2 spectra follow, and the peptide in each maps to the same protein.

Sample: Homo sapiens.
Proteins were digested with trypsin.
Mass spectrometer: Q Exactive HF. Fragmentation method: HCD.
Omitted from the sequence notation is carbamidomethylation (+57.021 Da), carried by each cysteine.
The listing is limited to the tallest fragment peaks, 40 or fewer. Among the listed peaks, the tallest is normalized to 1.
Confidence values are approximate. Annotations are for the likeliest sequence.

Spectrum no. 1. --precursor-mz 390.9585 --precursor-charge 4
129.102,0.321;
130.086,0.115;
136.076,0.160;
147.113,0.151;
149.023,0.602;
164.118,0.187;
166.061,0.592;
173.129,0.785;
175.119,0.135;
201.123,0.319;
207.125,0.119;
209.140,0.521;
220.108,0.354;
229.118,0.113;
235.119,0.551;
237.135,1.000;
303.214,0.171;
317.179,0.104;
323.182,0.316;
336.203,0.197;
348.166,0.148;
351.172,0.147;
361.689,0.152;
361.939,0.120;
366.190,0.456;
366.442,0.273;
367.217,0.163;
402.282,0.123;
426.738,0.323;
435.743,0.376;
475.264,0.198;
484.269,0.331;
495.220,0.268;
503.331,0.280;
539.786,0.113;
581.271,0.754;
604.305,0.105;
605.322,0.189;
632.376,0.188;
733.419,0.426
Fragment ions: 147.113: y1, 303.214: y2, 402.282: y3, 503.331: y4, 632.376: y5, 733.419: y6, 367.217: y6^2, 435.743: y7^2, 484.269: y8^2, 323.182: y8^3, 366.190: y12^4, 237.135: b2, 336.203: b3, 129.102: y1-H2O, 130.086: y1-NH3, 426.738: y7-H2O^2, 475.264: y8-H2O^2, 539.786: y9-H2O^2, 604.305: y10-H2O^2, 209.140: a2, 173.129: internal TV-CO, 201.123: internal TV, 207.125: internal PH-CO, 229.118: internal VE, 235.119: internal PH, 495.220: internal HVEE, 366.442: y12^4 iso1
Candidates, best first:
* VHVEEPHTETVRK - 99%

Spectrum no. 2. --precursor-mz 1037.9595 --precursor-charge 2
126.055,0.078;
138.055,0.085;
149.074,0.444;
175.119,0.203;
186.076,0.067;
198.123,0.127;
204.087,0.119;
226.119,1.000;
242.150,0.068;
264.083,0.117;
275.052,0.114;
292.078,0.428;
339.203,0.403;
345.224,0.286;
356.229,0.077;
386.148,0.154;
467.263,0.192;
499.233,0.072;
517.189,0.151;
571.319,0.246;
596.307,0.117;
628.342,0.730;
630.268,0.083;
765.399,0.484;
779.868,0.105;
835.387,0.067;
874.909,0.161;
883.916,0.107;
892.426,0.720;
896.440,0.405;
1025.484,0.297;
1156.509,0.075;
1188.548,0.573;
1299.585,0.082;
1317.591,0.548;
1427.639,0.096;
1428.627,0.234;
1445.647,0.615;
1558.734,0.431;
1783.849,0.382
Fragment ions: 175.119: y1, 345.224: y3, 571.319: y5, 628.342: y6, 765.399: y7, 896.440: y8, 1025.484: y9, 1188.548: y10, 1317.591: y11, 1445.647: y12, 1558.734: y13, 779.868: y13^2, 1783.849: y15, 892.426: y15^2, 292.078: b2, 517.189: b4, 630.268: b5, 1299.585: y11-H2O, 1427.639: y12-H2O, 1428.627: y12-NH3, 835.387: y14-NH3^2, 883.916: y15-NH3^2, 264.083: a2, 198.123: internal PQ-CO, 226.119: internal PQ, 242.150: internal QL, 339.203: internal PQL, 386.148: internal CPQ, 467.263: internal PQLQ, 499.233: internal CPQL, 596.307: internal PQLQQ[+0.9840]
Candidates, best first:
* MCPQLQQ[+0.9840]YEMHGPEGLR - 98%

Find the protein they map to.
Alpha-2-macroglobulin (A2M, P01023).

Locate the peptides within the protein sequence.
MCPQLQQYEMHGPEGLR (688-704), VHVEEPHTETVRK (721-733).

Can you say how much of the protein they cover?
Sequence coverage is 2% (30 of 1474 residues).